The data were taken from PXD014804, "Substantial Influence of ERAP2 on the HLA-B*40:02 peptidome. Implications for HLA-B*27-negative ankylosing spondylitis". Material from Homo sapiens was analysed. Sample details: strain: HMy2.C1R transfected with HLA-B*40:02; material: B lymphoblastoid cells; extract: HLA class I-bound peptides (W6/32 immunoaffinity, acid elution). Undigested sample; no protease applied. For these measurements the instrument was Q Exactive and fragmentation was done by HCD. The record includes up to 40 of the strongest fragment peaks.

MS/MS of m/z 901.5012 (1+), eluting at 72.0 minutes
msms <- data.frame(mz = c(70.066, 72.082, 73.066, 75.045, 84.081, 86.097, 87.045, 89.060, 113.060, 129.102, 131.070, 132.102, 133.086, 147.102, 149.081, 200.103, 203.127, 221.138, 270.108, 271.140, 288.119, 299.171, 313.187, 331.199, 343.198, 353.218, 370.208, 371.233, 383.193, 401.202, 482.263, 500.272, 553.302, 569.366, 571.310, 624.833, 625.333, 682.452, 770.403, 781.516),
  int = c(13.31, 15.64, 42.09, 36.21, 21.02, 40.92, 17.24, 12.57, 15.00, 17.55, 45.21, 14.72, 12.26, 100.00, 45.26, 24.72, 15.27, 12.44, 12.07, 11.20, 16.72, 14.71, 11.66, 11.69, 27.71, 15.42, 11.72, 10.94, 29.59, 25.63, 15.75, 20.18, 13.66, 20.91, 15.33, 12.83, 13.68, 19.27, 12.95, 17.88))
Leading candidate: AESIVAQAL
Match probability: 0.99
Lower-ranked matches: none
Modified residues: none; Precursor mass error: +2.5 ppm; Bonds covered: 5 of 8; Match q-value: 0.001; From protein: Capping protein, Arp2/3 and myosin-I linker protein 2 (CARMIL2, Q6F5E8); Location: 874-882; Organism: Homo sapiens
Fragment matches: Imm-L/I = 86.097, b4-H2O = 383.193, b4 = 401.202, b5 = 500.272, b3 = 288.119, b5-H2O = 482.263, Imm-V = 72.082, b6 = 571.310, y1 = 132.102, int VAQ = 299.171, b6-H2O = 553.302, b8 = 770.403, int VAQA = 370.208, y3 = 331.199, y3-H2O = 313.187, int AQA = 271.140